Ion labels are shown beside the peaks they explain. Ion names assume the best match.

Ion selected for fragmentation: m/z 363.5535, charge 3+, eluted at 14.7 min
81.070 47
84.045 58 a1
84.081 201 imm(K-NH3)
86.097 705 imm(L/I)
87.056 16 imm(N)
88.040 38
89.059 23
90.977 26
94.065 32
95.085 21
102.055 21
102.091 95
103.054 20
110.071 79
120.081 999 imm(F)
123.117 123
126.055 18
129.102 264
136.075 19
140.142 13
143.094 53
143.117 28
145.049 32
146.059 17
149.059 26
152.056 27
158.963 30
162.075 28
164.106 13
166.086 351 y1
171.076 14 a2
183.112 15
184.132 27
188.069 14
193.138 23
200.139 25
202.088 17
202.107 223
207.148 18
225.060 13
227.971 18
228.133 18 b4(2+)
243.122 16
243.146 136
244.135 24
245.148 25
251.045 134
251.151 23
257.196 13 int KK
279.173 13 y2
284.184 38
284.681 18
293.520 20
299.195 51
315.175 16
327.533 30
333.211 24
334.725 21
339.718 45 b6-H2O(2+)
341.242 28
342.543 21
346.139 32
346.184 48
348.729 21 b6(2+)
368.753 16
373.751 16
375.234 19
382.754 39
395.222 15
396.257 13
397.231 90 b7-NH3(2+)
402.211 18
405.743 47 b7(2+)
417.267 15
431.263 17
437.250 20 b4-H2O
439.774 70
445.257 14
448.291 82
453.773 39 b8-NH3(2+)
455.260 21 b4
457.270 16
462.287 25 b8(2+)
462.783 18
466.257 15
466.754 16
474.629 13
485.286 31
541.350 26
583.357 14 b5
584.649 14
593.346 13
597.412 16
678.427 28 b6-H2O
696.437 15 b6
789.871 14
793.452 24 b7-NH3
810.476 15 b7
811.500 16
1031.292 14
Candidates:
- [Gln->pyro-Glu]-QSKKKLNLF, probability 98%
Mods: cyclisation to pyroglutamate on the N-terminus; Molecular formula: C51H85N13O13; Intensity explained: 50%; Bonds covered: 5 of 8; Protein match: F-box DNA helicase 1 (FBH1, Q8NFZ0); Species: Homo sapiens; Observed mass: 1087.639 Da

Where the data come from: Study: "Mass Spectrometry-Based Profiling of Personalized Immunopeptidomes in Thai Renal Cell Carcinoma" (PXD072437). Material from Homo sapiens was analysed. Tissue pulverised and lysed; HLA class I complexes immunopurified with W6/32 antibody on Protein G; peptides eluted in 10% acetic acid; offline RP-HPLC into 11 pooled fractions; nano LC-MS/MS on Q Exactive, label-free. Recorded for this sample: material: kidney tumour tissue; clinical group: renal cell carcinoma; extract: HLA class I immunopeptides (W6/32 immunoprecipitation); fraction: 3. Sample preparation did not include digestion with a protease. Mass spectrometer used: Q Exactive HF.